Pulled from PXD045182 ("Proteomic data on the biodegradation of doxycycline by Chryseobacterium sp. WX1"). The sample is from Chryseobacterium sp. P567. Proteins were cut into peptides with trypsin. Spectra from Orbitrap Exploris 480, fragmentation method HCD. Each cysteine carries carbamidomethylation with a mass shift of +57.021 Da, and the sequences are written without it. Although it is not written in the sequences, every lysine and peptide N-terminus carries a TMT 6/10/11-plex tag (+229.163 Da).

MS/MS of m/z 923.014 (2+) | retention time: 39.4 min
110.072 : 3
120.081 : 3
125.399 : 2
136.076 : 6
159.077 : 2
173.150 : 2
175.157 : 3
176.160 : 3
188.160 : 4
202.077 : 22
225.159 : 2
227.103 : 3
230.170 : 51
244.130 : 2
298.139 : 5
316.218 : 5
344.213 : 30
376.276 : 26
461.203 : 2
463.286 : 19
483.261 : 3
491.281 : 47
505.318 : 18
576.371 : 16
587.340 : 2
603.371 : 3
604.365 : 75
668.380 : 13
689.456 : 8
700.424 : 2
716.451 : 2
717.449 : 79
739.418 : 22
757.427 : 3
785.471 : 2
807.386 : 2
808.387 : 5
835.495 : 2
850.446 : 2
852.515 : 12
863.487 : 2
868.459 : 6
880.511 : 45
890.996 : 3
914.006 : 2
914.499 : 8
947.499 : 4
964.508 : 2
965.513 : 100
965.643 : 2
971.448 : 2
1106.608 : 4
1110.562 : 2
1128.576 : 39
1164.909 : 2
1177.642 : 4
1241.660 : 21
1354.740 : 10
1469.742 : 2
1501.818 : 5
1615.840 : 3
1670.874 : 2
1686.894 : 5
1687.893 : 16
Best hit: no peptide assigned